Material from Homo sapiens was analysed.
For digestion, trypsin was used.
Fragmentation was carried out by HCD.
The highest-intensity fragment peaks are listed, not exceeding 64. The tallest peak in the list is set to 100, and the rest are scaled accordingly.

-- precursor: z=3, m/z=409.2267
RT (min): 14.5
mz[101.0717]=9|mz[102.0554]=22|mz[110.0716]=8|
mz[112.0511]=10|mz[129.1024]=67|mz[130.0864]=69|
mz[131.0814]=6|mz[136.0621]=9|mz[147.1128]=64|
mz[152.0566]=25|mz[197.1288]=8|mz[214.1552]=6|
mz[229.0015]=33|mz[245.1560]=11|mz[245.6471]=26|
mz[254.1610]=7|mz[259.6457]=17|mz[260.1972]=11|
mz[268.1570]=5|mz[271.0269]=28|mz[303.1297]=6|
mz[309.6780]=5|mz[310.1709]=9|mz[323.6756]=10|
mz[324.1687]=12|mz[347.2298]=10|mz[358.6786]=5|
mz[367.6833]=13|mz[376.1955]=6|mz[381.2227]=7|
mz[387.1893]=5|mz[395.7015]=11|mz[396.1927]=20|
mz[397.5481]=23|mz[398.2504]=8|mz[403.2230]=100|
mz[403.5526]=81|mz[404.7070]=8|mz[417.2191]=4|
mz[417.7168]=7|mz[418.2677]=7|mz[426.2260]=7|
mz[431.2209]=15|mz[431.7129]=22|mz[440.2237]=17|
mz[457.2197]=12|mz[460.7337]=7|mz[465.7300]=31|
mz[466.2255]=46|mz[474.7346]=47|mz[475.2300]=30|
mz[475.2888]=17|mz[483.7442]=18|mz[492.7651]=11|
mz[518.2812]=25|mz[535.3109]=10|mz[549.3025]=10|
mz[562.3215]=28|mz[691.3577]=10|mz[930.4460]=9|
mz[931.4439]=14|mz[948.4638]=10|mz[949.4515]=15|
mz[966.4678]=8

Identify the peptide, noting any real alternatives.
QIRHESGASIK
ID confidence: confident

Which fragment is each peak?
a1: 101.0717
imm E: 102.0554
imm H: 110.0716
y1-H2O: 129.1024
y1-NH3: 130.0864
y1: 147.1128
a2: 214.1552
b4-NH3^2: 259.6457
y2: 260.1972
b4^2: 268.1570
internal-SGAS: 303.1297
b5-H2O^2: 323.6756
b5-NH3^2: 324.1687
y3: 347.2298
b6-NH3^2: 367.6833
b6^2: 376.1955
b3-NH3: 381.2227
b7-H2O^2: 395.7015
b7-NH3^2: 396.1927
b3: 398.2504
precursor-H2O^3: 403.2230
precursor-NH3^3: 403.5526
b7^2: 404.7070
y4: 418.2677
b8-H2O^2: 431.2209
b8-NH3^2: 431.7129
b8^2: 440.2237
b9-H2O^2: 474.7346
b9-NH3^2: 475.2300
y5: 475.2888
b9^2: 483.7442
y9^2: 492.7651
b4-NH3: 518.2812
b4: 535.3109
y10^2: 549.3025
y6: 562.3215
y7: 691.3577
b9-H2O: 948.4638
b9-NH3: 949.4515
b9: 966.4678

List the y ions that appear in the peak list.
y1, y2, y3, y4, y5, y6, y7, y9 and y10.

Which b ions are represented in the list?
b3, b4, b6, b7, b8 and b9.

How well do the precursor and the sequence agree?
Against the calculated m/z of 409.2264, the error is +0.6 ppm.

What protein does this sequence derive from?
Heterogeneous nuclear ribonucleoprotein K (HNRNPK, P61978), residues 412 to 422.